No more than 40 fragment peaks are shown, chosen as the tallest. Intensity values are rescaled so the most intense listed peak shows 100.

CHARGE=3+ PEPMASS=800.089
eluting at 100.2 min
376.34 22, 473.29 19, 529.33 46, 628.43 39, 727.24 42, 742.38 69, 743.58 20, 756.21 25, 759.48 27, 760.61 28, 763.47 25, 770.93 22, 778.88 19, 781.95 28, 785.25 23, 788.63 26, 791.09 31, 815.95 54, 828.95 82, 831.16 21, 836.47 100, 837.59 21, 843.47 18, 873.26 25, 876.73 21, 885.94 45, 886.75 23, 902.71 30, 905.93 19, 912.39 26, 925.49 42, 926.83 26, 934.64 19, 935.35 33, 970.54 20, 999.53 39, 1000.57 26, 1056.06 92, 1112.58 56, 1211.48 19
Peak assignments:
y4+ 529.33
y5+ 628.43
b5+ 742.38
b5+ isotope 743.58
y14++ 828.95
b13++ 836.47
b14++ 885.94
y8+ 912.39
b15++ 935.35
y9+ or b16++ 999.53
b17++ 1056.06
b18++ 1112.58
Peptide matches:
#1 [+229.1629]-GTPEQPQC[+125.0477]GFSNAVVQILR: fairly confident, 90%
Modifications: a TMT 6/10/11-plex tag on the N-terminus and N-ethylmaleimide on C8
Matched intensity: 47%
Bond coverage: 7 of 18
Protein match: Glutaredoxin-related protein 5, mitochondrial (Glrx5, Q80Y14)
Organism: Mus musculus
Neutral mass: 2397.245 Da
Order not shown by the fragments: G1-Q5, P6-S11, N12-A13, Q16-I17

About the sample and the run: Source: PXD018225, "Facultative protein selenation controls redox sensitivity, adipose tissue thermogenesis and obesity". The specimen is from Mus musculus. Tissue homogenized with TCEP and iodoacetamide or NEM alkylation, LysC/trypsin digestion, C18 SPE; nanoLC C18 180 min gradient, data-dependent MS/MS on Orbitrap (Fusion/Velos), some experiments with TMT SPS-MS3 quantitation. Peptides were generated by digestion with trypsin. Instrument: LTQ Orbitrap Velos, CID. Fragment masses are of low resolution, good to about 0.5 m/z.